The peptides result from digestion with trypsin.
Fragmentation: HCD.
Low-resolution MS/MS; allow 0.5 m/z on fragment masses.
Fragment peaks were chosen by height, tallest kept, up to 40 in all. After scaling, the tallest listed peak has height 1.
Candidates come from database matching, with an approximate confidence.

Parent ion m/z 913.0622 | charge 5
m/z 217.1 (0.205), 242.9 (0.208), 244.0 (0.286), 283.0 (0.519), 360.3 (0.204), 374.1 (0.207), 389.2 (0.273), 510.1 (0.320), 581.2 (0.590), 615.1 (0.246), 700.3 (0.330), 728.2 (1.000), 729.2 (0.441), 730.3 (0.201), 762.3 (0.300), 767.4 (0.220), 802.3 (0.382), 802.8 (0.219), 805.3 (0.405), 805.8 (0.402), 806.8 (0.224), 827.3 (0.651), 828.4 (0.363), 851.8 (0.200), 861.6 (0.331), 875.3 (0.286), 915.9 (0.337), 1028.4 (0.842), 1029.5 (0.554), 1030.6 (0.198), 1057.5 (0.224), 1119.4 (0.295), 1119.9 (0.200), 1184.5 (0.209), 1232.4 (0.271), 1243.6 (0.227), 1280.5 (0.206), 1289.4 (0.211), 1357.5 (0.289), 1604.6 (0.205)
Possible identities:
1) [+43.0058]-LHTDAFVPGQPFELQFLVLENEYQVFVNSKPIC[+57.0215]QFAHR (prob. 0.40)
Observed mass: 4560.275 Da
Interpreted peaks:
b6 728.2
y8 1028.4
b7 827.3
b5 581.2
y8 M+1 1029.5
b6 M+1 729.2
y13^2 802.3
b7 M+1 828.4
y15^2 915.9
a6 700.3
b4 510.1
y27^3 or y18^2 1119.4
y10 1243.6
y21^2 1289.4
y21-H2O^2 1280.5
y26^2 1604.6
y14^2 851.8